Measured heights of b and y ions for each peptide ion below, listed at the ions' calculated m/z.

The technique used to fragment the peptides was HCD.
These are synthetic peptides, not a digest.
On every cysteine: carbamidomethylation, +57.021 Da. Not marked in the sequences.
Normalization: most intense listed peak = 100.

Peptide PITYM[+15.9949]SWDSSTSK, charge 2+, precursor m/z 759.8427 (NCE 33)
```text
147.11 = 17 = y1
211.14 = 100 = b2
234.14 = 31 = y2
312.19 = 62 = b3
335.19 = 20 = y3
422.22 = 23 = y4
475.26 = 11 = b4
509.26 = 65 = y5
522.72 = 4 = y9^2
604.25 = 5 = y10^2
622.29 = 8 = b5
624.28 = 39 = y6
654.77 = 1 = y11^2
709.32 = 4 = b6
810.36 = 27 = y7
895.40 = 2 = b7
897.39 = 72 = y8
1010.43 = 7 = b8
1044.43 = 37 = y9
1097.46 = 2 = b9
1207.49 = 28 = y10
1308.54 = 63 = y11
1421.63 = 7 = y12
```

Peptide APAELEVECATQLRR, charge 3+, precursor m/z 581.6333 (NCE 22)
```text
169.10 = 19 = b2
175.12 = 1 = y1
240.13 = 8 = b3
369.18 = 12 = b4
452.74 = 2 = y7^2
482.26 = 6 = b5
517.26 = 6 = y8^2
566.80 = 9 = y9^2
611.30 = 2 = b6
631.32 = 27 = y10^2
687.86 = 44 = y11^2
752.38 = 37 = y12^2
787.90 = 100 = y13^2
836.43 = 16 = y14^2
```

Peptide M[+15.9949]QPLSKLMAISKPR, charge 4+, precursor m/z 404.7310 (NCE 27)
```text
136.59 = 5 = y2^2
175.12 = 29 = y1
272.17 = 59 = y2
276.10 = 17 = b2
300.70 = 6 = y5^2
305.85 = 8 = y8^3
336.21 = 33 = y6^2
348.55 = 7 = y9^3
377.56 = 11 = y10^3
400.27 = 13 = y3
401.73 = 35 = y7^2
415.26 = 18 = y11^3
447.61 = 100 = y12^3
458.28 = 36 = y8^2
487.30 = 92 = y4
522.32 = 13 = y9^2
565.84 = 35 = y10^2
600.38 = 21 = y5
622.38 = 15 = y11^2
671.42 = 28 = y6
802.46 = 12 = y7
915.54 = 7 = y8
```

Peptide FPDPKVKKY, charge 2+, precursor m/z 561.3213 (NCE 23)
```text
182.08 = 68 = y1
245.13 = 8 = b2
310.18 = 40 = y2
360.16 = 60 = b3
381.75 = 10 = y6^2
439.26 = 27 = y7^2
470.78 = 100 = b8^2
487.79 = 56 = y8^2
762.49 = 74 = y6
812.47 = 21 = b7
877.51 = 17 = y7
```

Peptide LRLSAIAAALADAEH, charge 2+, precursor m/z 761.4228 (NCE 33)
```text
156.08 = 100 = y1
270.19 = 3 = b2
285.12 = 14 = y2
356.16 = 14 = y3
363.24 = 1 = b7^2
398.76 = 8 = b8^2
434.27 = 10 = b9^2
470.31 = 1 = b4
471.18 = 9 = y4
490.82 = 5 = b10^2
526.33 = 2 = b11^2
541.35 = 2 = b5
542.22 = 8 = y5
583.85 = 3 = b12^2
654.43 = 5 = b6
655.30 = 4 = y6
704.88 = 1 = y14^2
725.47 = 5 = b7
726.34 = 3 = y7
796.50 = 9 = b8
867.54 = 18 = b9
868.42 = 2 = y9
980.63 = 9 = b10
1051.66 = 6 = b11
1139.57 = 1 = y12
1166.69 = 28 = b12
1237.73 = 10 = b13
1252.65 = 1 = y13
1366.77 = 36 = b14
```

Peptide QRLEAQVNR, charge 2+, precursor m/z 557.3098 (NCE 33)
```text
175.12 = 91 = y1
285.17 = 25 = b2
289.16 = 16 = y2
363.70 = 8 = b6^2
388.23 = 16 = y3
398.25 = 9 = b3
493.28 = 8 = y8^2
516.29 = 25 = y4
527.29 = 52 = b4
587.33 = 80 = y5
598.33 = 22 = b5
716.37 = 54 = y6
726.39 = 65 = b6
825.46 = 35 = b7
829.45 = 100 = y7
939.50 = 34 = b8
```

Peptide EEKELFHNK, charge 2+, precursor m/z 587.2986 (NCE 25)
```text
147.11 = 13 = y1
259.09 = 9 = b2
261.16 = 58 = y2
398.21 = 51 = y3
458.26 = 79 = y7^2
514.25 = 48 = b8^2
516.23 = 12 = b4
522.78 = 100 = y8^2
545.28 = 42 = y4
658.37 = 53 = y5
787.41 = 60 = y6
913.44 = 15 = b7
915.50 = 46 = y7
1027.48 = 25 = b8
```

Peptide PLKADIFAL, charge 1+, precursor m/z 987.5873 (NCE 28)
```text
132.10 = 3 = y1
211.14 = 10 = b2
339.24 = 32 = b3
410.28 = 22 = b4
525.30 = 53 = b5
638.39 = 100 = b6
777.45 = 21 = y7
785.46 = 89 = b7
856.49 = 84 = b8
```

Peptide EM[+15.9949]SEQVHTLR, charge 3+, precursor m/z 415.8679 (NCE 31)
```text
175.12 = 52 = y1
263.66 = 30 = y4^2
288.20 = 19 = y2
313.19 = 19 = y5^2
377.22 = 5 = y6^2
389.25 = 71 = y3
441.74 = 10 = y7^2
485.26 = 47 = y8^2
526.31 = 100 = y4
625.38 = 50 = y5
753.44 = 30 = y6
```